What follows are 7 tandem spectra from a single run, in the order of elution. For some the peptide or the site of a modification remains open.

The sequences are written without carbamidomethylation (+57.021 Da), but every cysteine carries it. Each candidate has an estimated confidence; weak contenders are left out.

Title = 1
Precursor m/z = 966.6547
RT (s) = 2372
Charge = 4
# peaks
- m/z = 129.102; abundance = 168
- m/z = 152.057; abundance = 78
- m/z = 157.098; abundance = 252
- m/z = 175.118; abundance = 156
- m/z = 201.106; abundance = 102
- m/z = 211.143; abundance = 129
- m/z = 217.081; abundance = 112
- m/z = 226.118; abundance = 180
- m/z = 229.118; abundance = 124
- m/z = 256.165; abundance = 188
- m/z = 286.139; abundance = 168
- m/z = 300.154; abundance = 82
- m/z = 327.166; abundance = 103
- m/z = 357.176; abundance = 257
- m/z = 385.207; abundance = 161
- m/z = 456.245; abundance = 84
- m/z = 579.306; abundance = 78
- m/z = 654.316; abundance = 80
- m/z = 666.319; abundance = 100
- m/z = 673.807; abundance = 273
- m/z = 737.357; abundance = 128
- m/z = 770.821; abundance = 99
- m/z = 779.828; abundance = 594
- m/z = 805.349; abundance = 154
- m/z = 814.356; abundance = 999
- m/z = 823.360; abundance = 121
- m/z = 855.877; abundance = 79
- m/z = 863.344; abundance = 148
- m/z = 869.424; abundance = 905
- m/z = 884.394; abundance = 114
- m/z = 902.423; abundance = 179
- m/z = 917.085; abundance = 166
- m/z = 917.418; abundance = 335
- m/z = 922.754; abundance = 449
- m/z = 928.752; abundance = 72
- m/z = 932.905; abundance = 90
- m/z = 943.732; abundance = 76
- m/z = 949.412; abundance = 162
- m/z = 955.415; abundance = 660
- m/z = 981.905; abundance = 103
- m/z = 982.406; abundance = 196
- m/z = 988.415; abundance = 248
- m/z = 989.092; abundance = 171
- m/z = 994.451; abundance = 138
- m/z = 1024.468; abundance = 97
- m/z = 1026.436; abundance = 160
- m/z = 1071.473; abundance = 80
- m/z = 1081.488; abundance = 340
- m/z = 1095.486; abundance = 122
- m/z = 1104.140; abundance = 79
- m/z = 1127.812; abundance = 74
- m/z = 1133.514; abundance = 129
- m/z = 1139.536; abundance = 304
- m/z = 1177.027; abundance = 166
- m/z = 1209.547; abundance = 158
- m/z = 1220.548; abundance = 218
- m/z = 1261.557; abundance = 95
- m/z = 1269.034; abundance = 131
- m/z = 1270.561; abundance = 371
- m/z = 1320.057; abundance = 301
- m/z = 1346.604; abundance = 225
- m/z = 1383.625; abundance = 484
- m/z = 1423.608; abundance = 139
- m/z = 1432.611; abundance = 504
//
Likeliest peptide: VGVEASEETPQTSSSSARPGT(ph)PS(ph)DHQSQEASQFER
How sure: 60%
Could also be: VGVEASEETPQTS(ph)SSSARPGTPS(ph)DHQSQEASQFER (prob. 5%); VGVEASEETPQTSS(ph)SSARPGTPS(ph)DHQSQEASQFER (prob. 5%)
Localization is not certain.
Neutral mass: 3862.590 Da
What each peak is (top candidate):
- a_2, 129.102
- b_2, 157.098
- y_1, 175.118
- y_3++, 226.118
- b_3, 256.165
- internal-GVE, 286.139
- internal-VEA, 300.154
- internal-TPQ, 327.166
- internal-GVEA, 357.176
- b_4, 385.207
- b_5, 456.245
- y_5, 666.319
- y_11++, 673.807
- y_6, 737.357
- y_14-H3PO4++, 814.356
- y_14++, 863.344
- b_9-H2O, 884.394
- y_17-H3PO4++, 981.905
- y_17-H3PO4++ isotope, 982.406
- y_8, 994.451
- y_9, 1081.488
- y_10, 1209.547
- y_24-H3PO4++, 1320.057
- y_11, 1346.604
- y_26-H3PO4++, 1432.611

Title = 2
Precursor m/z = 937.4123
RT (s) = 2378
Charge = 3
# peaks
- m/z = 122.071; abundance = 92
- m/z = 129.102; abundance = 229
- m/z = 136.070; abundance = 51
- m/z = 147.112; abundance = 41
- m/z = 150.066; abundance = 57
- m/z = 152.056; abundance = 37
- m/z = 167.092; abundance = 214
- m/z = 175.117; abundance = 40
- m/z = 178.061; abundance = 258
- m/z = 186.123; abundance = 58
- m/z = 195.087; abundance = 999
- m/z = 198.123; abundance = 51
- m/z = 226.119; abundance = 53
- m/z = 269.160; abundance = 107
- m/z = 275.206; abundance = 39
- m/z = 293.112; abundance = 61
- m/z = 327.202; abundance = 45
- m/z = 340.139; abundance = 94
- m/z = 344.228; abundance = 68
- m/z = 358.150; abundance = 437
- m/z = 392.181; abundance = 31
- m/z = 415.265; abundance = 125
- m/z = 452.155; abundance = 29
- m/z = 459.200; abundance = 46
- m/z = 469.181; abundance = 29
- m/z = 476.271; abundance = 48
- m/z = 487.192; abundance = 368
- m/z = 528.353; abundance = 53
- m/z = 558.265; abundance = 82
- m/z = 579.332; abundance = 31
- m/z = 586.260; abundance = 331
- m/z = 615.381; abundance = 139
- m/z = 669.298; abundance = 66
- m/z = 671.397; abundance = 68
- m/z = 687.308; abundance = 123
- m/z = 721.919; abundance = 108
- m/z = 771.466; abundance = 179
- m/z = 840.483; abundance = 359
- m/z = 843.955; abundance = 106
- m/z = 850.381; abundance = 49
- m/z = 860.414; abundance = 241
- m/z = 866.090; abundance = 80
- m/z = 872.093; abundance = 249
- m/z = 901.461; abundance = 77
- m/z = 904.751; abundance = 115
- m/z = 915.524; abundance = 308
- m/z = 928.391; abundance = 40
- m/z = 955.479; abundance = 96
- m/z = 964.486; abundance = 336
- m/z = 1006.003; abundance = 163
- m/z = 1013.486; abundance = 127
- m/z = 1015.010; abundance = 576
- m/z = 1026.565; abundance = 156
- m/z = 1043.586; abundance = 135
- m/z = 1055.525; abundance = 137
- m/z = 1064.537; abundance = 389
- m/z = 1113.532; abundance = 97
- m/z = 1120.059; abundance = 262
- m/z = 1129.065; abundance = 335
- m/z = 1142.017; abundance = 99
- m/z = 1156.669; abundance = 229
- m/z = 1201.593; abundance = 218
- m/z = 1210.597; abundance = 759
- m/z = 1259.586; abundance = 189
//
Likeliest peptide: GHYEVTGS(ph)DDETGKLQGSGVSLAS(ph)KK
How sure: 90%
Could also be: GHYEVT(ph)GSDDETGKLQGSGVSLAS(ph)KK (prob. 5%)
Localization is not certain.
From protein: Neuroblast differentiation-associated protein AHNAK (AHNAK, Q09666) | Neutral mass: 2809.215 Da
What each peak is (top candidate):
- y_1-H2O, 129.102
- y_1, 147.112
- a_2, 167.092
- internal-GK, 186.123
- b_2, 195.087
- y_2, 275.206
- internal-YE, 293.112
- b_3-H2O, 340.139
- y_3-H3PO4, 344.228
- b_3, 358.150
- internal-YEV, 392.181
- y_4-H3PO4, 415.265
- a_4, 459.200
- b_4-H2O, 469.181
- b_4, 487.192
- y_5-H3PO4, 528.353
- a_5, 558.265
- b_5, 586.260
- y_6-H3PO4, 615.381
- b_6-H2O, 669.298
- y_14-H3PO4++, 671.397
- b_6, 687.308
- y_15-H3PO4++, 721.919
- y_8-H3PO4, 771.466
- y_17-H3PO4++, 843.955
- b_16-H3PO4++, 850.381
- y_18-H3PO4++, 901.461
- precursor-H3PO4+++, 904.751
- y_10-H3PO4, 915.524
- y_11-H3PO4, 1043.586
- y_22-H3PO4++, 1113.532
- y_12-H3PO4, 1156.669
- y_24-H3PO4++, 1259.586

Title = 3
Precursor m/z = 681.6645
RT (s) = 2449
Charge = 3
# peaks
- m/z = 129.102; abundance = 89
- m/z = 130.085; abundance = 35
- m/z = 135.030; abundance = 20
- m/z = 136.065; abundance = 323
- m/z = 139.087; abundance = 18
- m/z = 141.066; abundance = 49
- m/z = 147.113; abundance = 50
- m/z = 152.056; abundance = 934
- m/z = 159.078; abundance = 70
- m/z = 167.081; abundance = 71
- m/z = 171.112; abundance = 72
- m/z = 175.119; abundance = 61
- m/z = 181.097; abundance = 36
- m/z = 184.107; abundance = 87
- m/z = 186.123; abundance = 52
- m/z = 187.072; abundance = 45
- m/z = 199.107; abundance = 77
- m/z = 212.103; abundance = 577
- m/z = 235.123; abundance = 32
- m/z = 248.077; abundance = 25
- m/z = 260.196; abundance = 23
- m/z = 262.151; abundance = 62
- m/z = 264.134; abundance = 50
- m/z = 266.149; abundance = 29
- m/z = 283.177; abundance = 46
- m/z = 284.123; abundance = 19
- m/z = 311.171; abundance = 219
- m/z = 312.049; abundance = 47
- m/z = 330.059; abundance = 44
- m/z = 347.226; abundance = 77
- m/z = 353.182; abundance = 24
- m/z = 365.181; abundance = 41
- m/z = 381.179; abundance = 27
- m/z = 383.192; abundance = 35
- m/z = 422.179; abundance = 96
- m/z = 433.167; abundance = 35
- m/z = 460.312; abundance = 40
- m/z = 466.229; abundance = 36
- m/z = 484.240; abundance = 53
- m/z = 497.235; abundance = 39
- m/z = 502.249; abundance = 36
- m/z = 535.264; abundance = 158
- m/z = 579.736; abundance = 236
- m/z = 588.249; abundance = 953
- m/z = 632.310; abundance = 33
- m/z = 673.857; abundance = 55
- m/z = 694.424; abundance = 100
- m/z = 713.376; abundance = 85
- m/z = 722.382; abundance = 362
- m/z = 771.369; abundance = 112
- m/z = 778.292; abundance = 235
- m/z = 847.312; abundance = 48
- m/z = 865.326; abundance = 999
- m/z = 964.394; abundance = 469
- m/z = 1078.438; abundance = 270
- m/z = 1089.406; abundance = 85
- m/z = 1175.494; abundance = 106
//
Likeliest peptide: TPTTTPPETQQS(ph)PHLSLK
How sure: 85%
From protein: Shugoshin 1 (SGO1, Q5FBB7) | Neutral mass: 2041.972 Da
What each peak is:
- y_1-H2O, 129.102
- y_1-NH3, 130.085
- y_1, 147.113
- a_2, 171.112
- b_2-H2O, 181.097
- b_2, 199.107
- y_2, 260.196
- y_3, 347.226
- b_4-H2O, 383.192
- y_4, 460.312
- b_5-H2O, 484.240
- b_5, 502.249
- y_12-H3PO4++, 673.857
- y_6, 694.424
- y_13-H3PO4++, 722.382
- y_13++, 771.369

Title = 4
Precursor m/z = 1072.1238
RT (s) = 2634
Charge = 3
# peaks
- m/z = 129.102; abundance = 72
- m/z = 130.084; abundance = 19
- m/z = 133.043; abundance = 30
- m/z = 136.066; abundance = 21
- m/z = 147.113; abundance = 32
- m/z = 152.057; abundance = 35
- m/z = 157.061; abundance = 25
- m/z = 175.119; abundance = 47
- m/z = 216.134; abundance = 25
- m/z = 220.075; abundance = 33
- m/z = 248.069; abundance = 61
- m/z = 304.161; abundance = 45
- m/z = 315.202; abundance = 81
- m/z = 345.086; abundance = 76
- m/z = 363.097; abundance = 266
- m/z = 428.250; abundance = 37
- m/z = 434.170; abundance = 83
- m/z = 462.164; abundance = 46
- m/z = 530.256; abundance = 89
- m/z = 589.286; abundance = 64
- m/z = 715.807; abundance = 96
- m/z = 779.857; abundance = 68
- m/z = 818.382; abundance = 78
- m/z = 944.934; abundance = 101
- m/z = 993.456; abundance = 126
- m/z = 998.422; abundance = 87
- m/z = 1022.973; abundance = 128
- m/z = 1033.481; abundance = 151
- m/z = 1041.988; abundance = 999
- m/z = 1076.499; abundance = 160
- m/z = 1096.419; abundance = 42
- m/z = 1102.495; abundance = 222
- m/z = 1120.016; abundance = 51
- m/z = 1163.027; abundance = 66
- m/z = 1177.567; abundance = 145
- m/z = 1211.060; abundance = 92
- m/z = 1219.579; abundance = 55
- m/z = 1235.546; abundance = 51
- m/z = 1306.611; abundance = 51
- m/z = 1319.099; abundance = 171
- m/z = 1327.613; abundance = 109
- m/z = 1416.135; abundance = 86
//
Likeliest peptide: CSDVSELSSS(ph)PPGPYHQEPYVCKPEER
How sure: 98%
From protein: 5'-AMP-activated protein kinase subunit beta-1 (PRKAB1, Q9Y478) | Neutral mass: 3213.350 Da
What each peak is:
- a_1, 133.043
- y_1, 175.119
- a_2, 220.075
- b_2, 248.069
- y_2, 304.161
- b_3-H2O, 345.086
- b_3, 363.097
- a_4, 434.170
- b_4, 462.164
- y_4, 530.256
- y_9++, 589.286
- y_6, 818.382
- y_15++, 944.934
- y_16++, 993.456
- y_17-NH3++, 1033.481
- y_17++, 1041.988
- y_18-H3PO4++, 1076.499
- y_19-H3PO4++, 1120.016
- y_9, 1177.567
- y_10, 1306.611

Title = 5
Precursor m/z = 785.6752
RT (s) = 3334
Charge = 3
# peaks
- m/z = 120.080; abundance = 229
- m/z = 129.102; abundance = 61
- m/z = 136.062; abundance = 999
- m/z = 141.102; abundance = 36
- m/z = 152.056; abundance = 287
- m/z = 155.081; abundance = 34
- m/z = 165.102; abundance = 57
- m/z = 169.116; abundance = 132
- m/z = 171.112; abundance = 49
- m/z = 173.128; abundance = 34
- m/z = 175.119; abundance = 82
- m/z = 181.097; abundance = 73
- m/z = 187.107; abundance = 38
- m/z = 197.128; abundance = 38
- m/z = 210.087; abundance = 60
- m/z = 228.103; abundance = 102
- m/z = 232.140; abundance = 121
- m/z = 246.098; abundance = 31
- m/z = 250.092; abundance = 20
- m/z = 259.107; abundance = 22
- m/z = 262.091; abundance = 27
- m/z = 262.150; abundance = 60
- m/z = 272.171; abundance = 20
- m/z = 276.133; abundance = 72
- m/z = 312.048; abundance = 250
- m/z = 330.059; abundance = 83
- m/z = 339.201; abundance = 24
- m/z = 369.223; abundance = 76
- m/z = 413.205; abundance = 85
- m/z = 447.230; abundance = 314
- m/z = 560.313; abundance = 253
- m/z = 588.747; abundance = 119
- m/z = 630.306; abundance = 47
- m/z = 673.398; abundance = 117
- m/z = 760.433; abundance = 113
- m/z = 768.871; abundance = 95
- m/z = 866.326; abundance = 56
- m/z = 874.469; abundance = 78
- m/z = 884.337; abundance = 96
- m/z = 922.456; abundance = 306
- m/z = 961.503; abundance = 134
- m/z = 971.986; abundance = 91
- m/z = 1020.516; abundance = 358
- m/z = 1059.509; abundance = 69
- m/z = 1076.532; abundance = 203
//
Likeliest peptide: FQSDSSS(ph)YPTVDSNSLLGQSR
How sure: 35%
Could also be: FQS(ph)DSSSYPTVDSNSLLGQSR (prob. 20%); FQSDS(ph)SSYPTVDSNSLLGQSR (prob. 20%); FQSDSS(ph)SYPTVDSNSLLGQSR (prob. 20%)
Localization is not certain.
From protein: Serine/arginine repetitive matrix protein 2 (SRRM2, Q9UQ35) | Neutral mass: 2354.004 Da
What each peak is (top candidate):
- imm(F), 120.080
- y_1, 175.119
- b_2-NH3, 259.107
- y_2, 262.150
- b_2, 276.133
- internal-PTVD, 413.205
- y_4, 447.230
- y_5, 560.313
- y_12-NH3++, 630.306
- y_6, 673.398
- y_7, 760.433
- y_8, 874.469
- b_8-H3PO4, 884.337
- y_9, 961.503
- y_10-NH3, 1059.509
- y_10, 1076.532

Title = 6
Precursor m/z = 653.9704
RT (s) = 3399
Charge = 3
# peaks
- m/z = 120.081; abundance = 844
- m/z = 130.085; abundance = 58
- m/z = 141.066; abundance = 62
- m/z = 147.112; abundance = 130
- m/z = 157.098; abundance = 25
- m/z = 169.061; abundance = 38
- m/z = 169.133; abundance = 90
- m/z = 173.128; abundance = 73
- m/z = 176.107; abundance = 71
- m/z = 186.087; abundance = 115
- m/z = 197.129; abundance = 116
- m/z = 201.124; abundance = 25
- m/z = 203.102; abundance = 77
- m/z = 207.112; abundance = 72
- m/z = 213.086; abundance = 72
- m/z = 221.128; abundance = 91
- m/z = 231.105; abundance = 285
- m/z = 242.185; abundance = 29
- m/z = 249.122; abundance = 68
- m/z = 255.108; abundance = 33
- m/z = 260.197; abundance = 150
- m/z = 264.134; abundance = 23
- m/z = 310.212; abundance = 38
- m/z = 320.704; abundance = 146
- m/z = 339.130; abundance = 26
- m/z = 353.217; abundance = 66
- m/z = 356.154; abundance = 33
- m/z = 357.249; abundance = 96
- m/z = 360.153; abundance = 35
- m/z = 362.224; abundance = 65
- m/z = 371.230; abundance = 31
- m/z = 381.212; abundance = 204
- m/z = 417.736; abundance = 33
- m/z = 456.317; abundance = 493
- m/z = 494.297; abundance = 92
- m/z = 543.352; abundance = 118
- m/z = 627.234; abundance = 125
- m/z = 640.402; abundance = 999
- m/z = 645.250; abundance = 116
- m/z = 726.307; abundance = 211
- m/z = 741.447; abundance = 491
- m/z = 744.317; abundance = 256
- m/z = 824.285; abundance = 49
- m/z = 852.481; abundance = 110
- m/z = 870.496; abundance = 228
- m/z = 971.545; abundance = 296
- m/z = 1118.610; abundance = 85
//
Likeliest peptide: ANS(ph)TSDSVFTETPSPVLK
How sure: 50%
Could also be: ANSTS(ph)DSVFTETPSPVLK (prob. 20%); ANST(ph)SDSVFTETPSPVLK (prob. 15%); ANSTSDS(ph)VFTETPSPVLK (prob. 10%)
Localization is not certain.
From protein: Cdc42 effector protein 3 (CDC42EP3, Q9UKI2) | Neutral mass: 1958.889 Da
What each peak is (top candidate):
- imm(F), 120.081
- y_1-NH3, 130.085
- y_1, 147.112
- b_2-NH3, 169.061
- internal-PV-CO, 169.133
- b_2, 186.087
- internal-PV, 197.129
- internal-FT-CO, 221.128
- y_2-H2O, 242.185
- internal-FT, 249.122
- b_3-H3PO4, 255.108
- y_2, 260.197
- internal-PVL, 310.212
- y_6++, 320.704
- b_4-H3PO4, 356.154
- y_7-H2O++, 362.224
- y_7++, 371.230
- internal-PSPV, 381.212
- y_4, 456.317
- internal-PSPVL, 494.297
- y_5, 543.352
- y_6, 640.402
- b_7-H3PO4, 645.250
- y_7, 741.447
- b_8-H3PO4, 744.317
- b_8-H2O, 824.285
- y_8-H2O, 852.481
- y_8, 870.496
- y_9, 971.545
- y_10, 1118.610

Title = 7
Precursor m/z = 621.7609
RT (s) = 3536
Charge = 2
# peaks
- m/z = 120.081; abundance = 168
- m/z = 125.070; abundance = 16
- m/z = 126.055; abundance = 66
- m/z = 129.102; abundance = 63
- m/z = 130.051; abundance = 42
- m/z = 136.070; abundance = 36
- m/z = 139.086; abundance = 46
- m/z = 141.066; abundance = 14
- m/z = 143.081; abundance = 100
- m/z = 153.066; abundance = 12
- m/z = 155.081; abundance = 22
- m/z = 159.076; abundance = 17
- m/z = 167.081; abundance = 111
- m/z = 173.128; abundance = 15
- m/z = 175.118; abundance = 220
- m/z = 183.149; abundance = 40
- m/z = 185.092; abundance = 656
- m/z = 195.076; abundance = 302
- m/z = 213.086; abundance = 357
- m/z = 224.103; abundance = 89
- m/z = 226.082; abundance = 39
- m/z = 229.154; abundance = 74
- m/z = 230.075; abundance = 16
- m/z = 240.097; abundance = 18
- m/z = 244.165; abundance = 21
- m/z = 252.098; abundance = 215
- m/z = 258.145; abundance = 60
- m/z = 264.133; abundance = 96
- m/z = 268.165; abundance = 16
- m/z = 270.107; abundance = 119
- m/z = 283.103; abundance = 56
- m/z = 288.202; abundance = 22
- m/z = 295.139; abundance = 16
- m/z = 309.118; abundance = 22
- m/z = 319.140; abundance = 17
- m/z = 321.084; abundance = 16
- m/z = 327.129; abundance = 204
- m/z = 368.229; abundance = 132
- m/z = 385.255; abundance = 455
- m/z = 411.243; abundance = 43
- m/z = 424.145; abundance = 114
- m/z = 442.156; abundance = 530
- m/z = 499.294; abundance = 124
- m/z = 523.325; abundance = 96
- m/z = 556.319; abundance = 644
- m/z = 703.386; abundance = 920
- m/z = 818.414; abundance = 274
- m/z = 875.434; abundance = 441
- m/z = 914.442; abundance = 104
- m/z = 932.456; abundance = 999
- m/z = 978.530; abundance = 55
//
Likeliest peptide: (ac)-S(ph)TGGDFGNPLR
How sure: 80%
Could also be: (ac)-ST(ph)GGDFGNPLR (prob. 20%)
Localization is not certain.
From protein: Ras-related protein Rab-6A (RAB6A, P20340) | Neutral mass: 1241.507 Da
What each peak is (top candidate):
- imm(F), 120.081
- internal-TG-H2O, 141.066
- internal-TG, 159.076
- y_1, 175.118
- b_2-H3PO4, 213.086
- internal-GGD, 230.075
- b_3-H3PO4, 270.107
- y_2, 288.202
- internal-FGN, 319.140
- b_4-H3PO4, 327.129
- y_3-NH3, 368.229
- y_3, 385.255
- b_5-H3PO4, 442.156
- y_4, 499.294
- y_5, 556.319
- y_6, 703.386
- y_7, 818.414
- y_8, 875.434
- y_9-H2O, 914.442
- y_9, 932.456

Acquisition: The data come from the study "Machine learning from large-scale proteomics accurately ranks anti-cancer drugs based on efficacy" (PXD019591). The sample under study is from Homo sapiens. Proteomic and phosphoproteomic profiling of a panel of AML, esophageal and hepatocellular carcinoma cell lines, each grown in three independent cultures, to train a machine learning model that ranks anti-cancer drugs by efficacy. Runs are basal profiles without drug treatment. Sample conditions: material: cancer cell line. Proteolytic enzyme: trypsin. Instrument used: Q Exactive Plus.